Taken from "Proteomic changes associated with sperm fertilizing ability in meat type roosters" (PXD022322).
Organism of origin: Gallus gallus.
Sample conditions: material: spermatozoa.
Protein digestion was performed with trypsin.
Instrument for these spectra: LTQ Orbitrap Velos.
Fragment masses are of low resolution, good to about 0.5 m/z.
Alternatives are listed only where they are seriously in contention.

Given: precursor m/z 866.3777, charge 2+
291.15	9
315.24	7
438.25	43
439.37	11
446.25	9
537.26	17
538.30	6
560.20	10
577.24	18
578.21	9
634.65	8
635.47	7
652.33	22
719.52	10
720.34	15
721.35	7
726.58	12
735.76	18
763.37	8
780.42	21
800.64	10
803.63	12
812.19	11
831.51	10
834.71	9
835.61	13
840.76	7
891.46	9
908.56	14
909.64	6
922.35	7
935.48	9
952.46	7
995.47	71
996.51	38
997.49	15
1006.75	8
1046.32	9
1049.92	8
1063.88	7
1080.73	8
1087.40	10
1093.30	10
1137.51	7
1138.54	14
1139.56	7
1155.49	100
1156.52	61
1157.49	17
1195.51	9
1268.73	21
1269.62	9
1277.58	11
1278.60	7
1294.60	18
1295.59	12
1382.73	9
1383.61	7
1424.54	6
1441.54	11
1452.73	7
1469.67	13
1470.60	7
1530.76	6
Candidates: {"MMSNLC[+57.0215]SQQDVFSGK": 0.99}
Chemical formula: C70H114N20O25S3
Intensity explained: 73%
Cleavages seen: 11 of 14
Organism: Gallus gallus
Assigned peaks:
- y3+, 291.15
- y4+, 438.25
- y4+ M+1, 439.37
- b4-H2O+, 446.25
- y5+, 537.26
- y5+ M+1, 538.30
- b5-NH3+, 560.20
- b5+, 577.24
- b5+ M+1, 578.21
- y6+, 652.33
- b6-NH3+, 720.34
- b6-NH3+ M+1, 721.35
- y7-NH3+, 763.37
- y7+, 780.42
- y8-NH3+, 891.46
- y8+, 908.56
- y8+ M+1, 909.64
- b8+, 952.46
- y9+, 995.47
- y9+ M+1, 996.51
- y10-H2O+, 1137.51
- y10-NH3+, 1138.54
- y10-NH3+ M+1, 1139.56
- y10+, 1155.49
- y10+ M+1, 1156.52
- b10+, 1195.51
- y11+, 1268.73
- y11+ M+1, 1269.62
- b11-NH3+, 1277.58
- b11-NH3+ M+1, 1278.60
- b11+, 1294.60
- b11+ M+1, 1295.59
- y12+, 1382.73
- y12+ M+1, 1383.61
- b12-NH3+, 1424.54
- b12+, 1441.54
- y13-NH3+, 1452.73
- y13+, 1469.67
- y13+ M+1, 1470.60